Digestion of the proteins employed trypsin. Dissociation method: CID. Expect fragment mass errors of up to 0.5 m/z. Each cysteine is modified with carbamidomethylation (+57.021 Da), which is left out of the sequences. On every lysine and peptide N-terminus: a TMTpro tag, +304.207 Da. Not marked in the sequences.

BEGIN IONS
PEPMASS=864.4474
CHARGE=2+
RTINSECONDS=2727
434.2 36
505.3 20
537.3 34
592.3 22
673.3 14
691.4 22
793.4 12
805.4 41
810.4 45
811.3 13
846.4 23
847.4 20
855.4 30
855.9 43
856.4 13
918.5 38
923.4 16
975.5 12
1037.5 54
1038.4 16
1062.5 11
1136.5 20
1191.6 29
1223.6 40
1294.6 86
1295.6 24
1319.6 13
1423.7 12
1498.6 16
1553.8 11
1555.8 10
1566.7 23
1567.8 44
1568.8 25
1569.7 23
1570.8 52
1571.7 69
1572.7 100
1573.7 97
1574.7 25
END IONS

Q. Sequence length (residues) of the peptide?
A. 13 residues long.

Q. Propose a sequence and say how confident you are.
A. EASVNLGSEQSFR
Chance of being right: 0.99

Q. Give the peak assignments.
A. {"b1": 434.2, "b2": 505.3, "y4": 537.3, "b3": 592.3, "b4-H2O": 673.3, "b4": 691.4, "y7-NH3": 793.4, "b5": 805.4, "y7": 810.4, "y7 isotope": 811.3, "precursor-H2O 2+": 855.9, "b6": 918.5, "y8": 923.4, "b7": 975.5, "y9": 1037.5, "y9 isotope": 1038.4, "b8": 1062.5, "y10": 1136.5, "b9": 1191.6, "y11": 1223.6, "y12": 1294.6, "y12 isotope": 1295.6, "b10": 1319.6, "b12": 1553.8}

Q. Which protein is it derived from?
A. Protein NLRC5 (NLRC5, Q86WI3), residues 1303 to 1315.

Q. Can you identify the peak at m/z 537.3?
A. m/z 537.3 represents y4, namely the last 4 residues (QSFR), charge 1+.